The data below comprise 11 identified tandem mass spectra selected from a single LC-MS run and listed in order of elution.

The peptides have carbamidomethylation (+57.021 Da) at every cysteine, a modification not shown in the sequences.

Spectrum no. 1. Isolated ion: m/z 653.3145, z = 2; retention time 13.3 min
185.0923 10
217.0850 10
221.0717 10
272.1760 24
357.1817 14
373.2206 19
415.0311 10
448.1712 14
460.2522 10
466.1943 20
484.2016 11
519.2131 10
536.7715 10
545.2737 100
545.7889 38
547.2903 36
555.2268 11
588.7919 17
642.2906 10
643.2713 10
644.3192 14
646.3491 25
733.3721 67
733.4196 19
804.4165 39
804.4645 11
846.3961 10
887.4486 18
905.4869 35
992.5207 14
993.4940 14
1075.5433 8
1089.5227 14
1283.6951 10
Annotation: y2 +PR = 272.1760, y3 +T = 373.2206, y4 +S = 460.2522, y5 +S = 547.2903, y6 +V = 646.3491, y7 +S = 733.3721, y8 +A = 804.4165, y11^2 +PST = 545.2737, y12^2 +S = 588.7919, b2 +ES = 217.0850, b9 = 846.3961, y9-18 = 887.4486, y11-17^2 = 536.7715, b5-18 = 484.2016, precursor-18^2 = 644.3192, internal-SP = 185.0923
ID: ESPSTASVSSTPR
P(correct): 99%

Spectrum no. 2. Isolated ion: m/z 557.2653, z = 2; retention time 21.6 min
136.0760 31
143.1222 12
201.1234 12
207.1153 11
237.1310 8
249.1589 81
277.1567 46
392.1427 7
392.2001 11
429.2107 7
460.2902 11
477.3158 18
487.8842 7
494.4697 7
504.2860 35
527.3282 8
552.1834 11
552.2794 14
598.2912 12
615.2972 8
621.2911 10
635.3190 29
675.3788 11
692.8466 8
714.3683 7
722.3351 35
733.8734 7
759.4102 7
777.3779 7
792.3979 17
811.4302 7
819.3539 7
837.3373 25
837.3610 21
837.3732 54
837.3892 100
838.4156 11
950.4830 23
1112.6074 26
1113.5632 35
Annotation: y4 = 504.2860, y5 +M = 635.3190, y7 +DS = 837.3732, b2 +YL = 277.1567, y7-18 = 819.3539, a2 = 249.1589, Imm-Y = 136.0760
ID: YLDSMEISR
P(correct): 90%

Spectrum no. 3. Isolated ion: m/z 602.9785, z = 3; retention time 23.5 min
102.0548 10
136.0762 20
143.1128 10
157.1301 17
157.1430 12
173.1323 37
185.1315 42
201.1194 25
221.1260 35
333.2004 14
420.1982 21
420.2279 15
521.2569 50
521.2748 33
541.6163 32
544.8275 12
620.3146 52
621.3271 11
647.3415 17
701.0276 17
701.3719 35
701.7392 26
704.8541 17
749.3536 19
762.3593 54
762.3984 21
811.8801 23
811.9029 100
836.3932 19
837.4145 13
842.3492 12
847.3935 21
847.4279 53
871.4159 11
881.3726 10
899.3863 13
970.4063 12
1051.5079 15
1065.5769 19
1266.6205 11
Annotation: y8 = 1065.5769, y10^2 +LD = 647.3415, y11^2 +D = 704.8541, y12^2 +D = 762.3593, y13^2 +V = 811.9029, y14^2 +A = 847.4279, b2 +LA = 185.1315, Imm-E = 102.0548, Imm-Y = 136.0762
ID: LAVDDLDKLRDENYK
P(correct): 90%

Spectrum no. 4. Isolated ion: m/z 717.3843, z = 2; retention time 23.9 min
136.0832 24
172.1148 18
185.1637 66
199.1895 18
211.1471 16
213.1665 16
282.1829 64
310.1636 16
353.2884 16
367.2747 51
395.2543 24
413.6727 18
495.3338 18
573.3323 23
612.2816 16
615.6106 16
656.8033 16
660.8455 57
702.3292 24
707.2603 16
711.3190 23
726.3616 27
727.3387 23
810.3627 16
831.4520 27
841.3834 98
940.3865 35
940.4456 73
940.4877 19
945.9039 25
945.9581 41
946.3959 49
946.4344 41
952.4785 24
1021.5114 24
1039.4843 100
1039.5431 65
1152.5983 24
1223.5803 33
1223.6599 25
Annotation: y7 = 726.3616, y8 +D = 841.3834, y9 +V = 940.4456, y11 +IV = 1152.5983, y12 +A = 1223.6599, y13^2 +P = 660.8455, b2 +LP = 211.1471, b3 +A = 282.1829, y10-18 = 1021.5114
ID: LPAIVVDNGTGYSK
P(correct): 90%

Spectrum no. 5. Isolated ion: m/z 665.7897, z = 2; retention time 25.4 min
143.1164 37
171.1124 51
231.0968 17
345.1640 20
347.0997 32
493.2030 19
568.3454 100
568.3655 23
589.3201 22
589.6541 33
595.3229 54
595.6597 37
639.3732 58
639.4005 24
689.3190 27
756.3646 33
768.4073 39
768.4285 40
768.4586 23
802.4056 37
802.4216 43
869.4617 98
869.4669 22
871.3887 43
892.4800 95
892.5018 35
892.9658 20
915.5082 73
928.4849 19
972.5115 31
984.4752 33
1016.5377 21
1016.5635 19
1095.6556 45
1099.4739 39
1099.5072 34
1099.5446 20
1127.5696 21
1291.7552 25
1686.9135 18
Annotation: y6 = 756.3646, y7 +D = 871.3887, y8 +L = 984.4752, y9 +D = 1099.5072, b3 +ACD = 347.0997
ID: ACDLDAYEAFR
P(correct): 90%

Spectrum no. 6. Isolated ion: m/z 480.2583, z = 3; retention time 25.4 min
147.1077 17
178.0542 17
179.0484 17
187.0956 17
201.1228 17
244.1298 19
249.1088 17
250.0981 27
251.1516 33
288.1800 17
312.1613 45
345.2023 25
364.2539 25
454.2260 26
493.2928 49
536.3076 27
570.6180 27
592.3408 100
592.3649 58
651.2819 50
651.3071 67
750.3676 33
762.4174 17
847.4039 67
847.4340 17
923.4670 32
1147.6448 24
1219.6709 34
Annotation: y5 = 651.3071, y6 +V = 750.3676, y7 +P = 847.4340, b2 +LH = 251.1516, b5 +LEV = 592.3408, b6^2 +P = 345.2023
ID: LHLEVPVDPEYK
P(correct): 90%

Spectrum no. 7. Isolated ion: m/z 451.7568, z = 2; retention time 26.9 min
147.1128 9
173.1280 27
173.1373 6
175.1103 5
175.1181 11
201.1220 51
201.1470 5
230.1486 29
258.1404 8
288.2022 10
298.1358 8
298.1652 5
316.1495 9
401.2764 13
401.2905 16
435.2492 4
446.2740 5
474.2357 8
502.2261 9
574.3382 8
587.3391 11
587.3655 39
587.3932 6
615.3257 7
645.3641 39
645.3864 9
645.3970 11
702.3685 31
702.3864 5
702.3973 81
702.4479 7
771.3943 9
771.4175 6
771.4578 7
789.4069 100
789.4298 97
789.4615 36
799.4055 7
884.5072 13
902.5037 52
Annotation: y1 +R = 175.1181, y2 +I = 288.2022, y3 +I = 401.2905, y4 +W = 587.3655, y5 +D = 702.3973, y6 +S = 789.4298, b2 +IS = 201.1220, b3 +D = 316.1495, b4 +W = 502.2261, b5 +I = 615.3257, y6-18 = 771.4175, b3-18 = 298.1358, a2 = 173.1280, a4 = 474.2357, precursor = 902.5037
ID: ISDWIIR
P(correct): 98%

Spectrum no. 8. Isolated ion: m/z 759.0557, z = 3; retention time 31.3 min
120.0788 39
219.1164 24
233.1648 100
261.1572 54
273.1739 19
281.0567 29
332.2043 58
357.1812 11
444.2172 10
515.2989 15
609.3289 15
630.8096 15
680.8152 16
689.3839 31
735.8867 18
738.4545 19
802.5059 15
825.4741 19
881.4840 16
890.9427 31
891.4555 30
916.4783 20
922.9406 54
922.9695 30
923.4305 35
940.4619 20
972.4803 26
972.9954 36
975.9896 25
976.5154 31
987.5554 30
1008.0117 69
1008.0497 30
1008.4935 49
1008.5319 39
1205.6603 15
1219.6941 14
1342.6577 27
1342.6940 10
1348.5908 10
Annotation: y6 = 689.3839, y9 +ANL = 987.5554, y12 +HM(+15.99)A = 1342.6940, y13^2 +Q = 735.8867, y16^2 +NM(+15.99)L = 922.9406, y17^2 +V = 972.4803, y18^2 +A = 1008.0117, b2 +LF = 261.1572, a2 = 233.1648, internal-ENL = 357.1812, Imm-F = 120.0788
ID: LFAVNM(+15.99)LQHM(+15.99)AANLSENLVK
P(correct): 90%

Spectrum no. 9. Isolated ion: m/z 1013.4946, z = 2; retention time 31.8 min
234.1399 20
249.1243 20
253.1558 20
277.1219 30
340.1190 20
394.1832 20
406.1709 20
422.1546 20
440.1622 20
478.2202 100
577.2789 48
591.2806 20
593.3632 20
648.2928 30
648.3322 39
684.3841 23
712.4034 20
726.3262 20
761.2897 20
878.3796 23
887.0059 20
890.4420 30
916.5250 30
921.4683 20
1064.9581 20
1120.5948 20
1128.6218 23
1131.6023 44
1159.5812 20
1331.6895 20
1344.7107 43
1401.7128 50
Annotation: y4 = 478.2202, y5 +V = 577.2789, y6 +A = 648.3322, y8 +EI = 890.4420, y10 +LQ = 1131.6023, y12 +NV = 1344.7107, y13 +G = 1401.7128, b2 +EF = 277.1219, b8-17 = 878.3796, a2 = 249.1243
ID: EFYANGNVLQEIAVDESK
P(correct): 90%

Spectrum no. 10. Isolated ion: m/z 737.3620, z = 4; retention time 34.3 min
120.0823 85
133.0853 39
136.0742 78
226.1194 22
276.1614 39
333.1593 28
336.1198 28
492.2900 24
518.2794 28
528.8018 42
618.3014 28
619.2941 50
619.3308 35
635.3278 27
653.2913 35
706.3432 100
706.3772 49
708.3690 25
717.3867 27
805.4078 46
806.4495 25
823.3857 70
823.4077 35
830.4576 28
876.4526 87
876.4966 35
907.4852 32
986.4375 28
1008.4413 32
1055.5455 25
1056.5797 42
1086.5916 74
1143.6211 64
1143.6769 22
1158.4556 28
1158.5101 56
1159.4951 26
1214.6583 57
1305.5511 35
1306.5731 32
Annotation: y4 = 518.2794, y5 +T = 619.3308, y8 +AVS = 876.4526, y10 +PL = 1086.5916, y11 +G = 1143.6211, y12 +A = 1214.6583, b4 = 492.2900, b6 +DT = 708.3690, b7 +D = 823.3857, b10 +YGD = 1158.5101, b11 +F = 1305.5511, b11^2 = 653.2913, internal-AGP = 226.1194, internal-DYG = 336.1198, Imm-F = 120.0823, Imm-Y = 136.0742
ID: LHLQDTDYGDFLANEAGPLAVSTIEEK
P(correct): 90%

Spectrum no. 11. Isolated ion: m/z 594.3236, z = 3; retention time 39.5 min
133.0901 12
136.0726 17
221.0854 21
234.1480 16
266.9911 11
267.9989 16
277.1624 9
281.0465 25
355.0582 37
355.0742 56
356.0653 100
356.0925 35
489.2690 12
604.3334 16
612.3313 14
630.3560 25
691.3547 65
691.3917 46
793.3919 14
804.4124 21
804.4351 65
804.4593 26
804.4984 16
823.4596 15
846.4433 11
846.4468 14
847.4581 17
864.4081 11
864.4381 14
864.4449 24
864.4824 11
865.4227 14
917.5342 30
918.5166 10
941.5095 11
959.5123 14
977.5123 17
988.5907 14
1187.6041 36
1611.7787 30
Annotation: y2 +SK = 234.1480, y5 +EQL = 604.3334, y6 +S = 691.3547, y7 +I = 804.4351, y8 +I = 917.5342, b6 = 630.3560, b8 +YA = 864.4449, b9 +I = 977.5123, b6-18 = 612.3313, b8-18 = 846.4433, b9-18 = 959.5123
ID: QTLSSLYAIISEQLSK
P(correct): 90%

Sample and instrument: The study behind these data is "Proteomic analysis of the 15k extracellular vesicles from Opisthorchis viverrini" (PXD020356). Organism(s): Opisthorchis viverrini. The study characterises the proteome of the larger extracellular vesicles (microvesicles pelleting at 15,000 g) released by the liver fluke Opisthorchis viverrini. Vesicles were split into surface-exposed peptides, luminal cargo and membrane-associated proteins, and each fraction was analysed by LC-MS/MS. 15k EVs trypsin-shaved for surface peptides; sonicated to release cargo; pellet solubilised in Triton X-100/SDS for membrane proteins; SDS-PAGE in-gel digestion; Zip-Tip desalting; nanoLC C18 3-40% acetonitrile gradient; TripleTOF 6600 positive-mode IDA. Experimental condition: material: extracellular vesicles pelleting at 15,000 g (microvesicles); extract: EV cargo (luminal) proteins. The peptides come from proteins digested with trypsin. Acquisition instrument: TripleTOF 6600.